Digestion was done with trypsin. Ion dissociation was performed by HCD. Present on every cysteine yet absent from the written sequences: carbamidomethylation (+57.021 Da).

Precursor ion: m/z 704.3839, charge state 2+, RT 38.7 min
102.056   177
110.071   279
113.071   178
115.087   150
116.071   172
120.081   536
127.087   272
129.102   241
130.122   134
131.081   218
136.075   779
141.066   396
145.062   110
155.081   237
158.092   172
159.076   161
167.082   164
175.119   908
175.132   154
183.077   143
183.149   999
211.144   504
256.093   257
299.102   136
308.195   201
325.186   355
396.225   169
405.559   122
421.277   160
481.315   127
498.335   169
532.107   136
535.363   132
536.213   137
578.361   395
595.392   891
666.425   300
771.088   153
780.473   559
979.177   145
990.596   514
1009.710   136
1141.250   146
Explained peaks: 175.119 [y1 +R] | 498.335 [y4 +PLI] | 595.392 [y5 +P] | 666.425 [y6 +A] | 780.473 [y7 +N] | 990.596 [y9 +PL] | 159.076 [b2 +GT] | 158.092 [y1-NH3] | 481.315 [y4-NH3] | 578.361 [y5-NH3] | 141.066 [b2-H2O] | 256.093 [b3-H2O] | 131.081 [a2] | 145.062 [GS internal] | 183.149 [PL-CO internal] | 211.144 [PL internal] | 308.195 [PPL internal] | 325.186 [PLN internal] | 396.225 [PLNA internal] | 421.277 [PPLI internal]
Suggested sequence: GTDGSPLNAPPLIR
Confidence: 0.99
Chemical formula: C61H102N18O20; Theoretical neutral mass: 1406.7518 Da; Precursor mass error: +1.0 ppm; Intensity explained: 61%; Backbone bonds with an ion: 7 of 13; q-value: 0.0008; Stretches of unproven order: G1-T2, D3-S5, P6-L7, P11-I13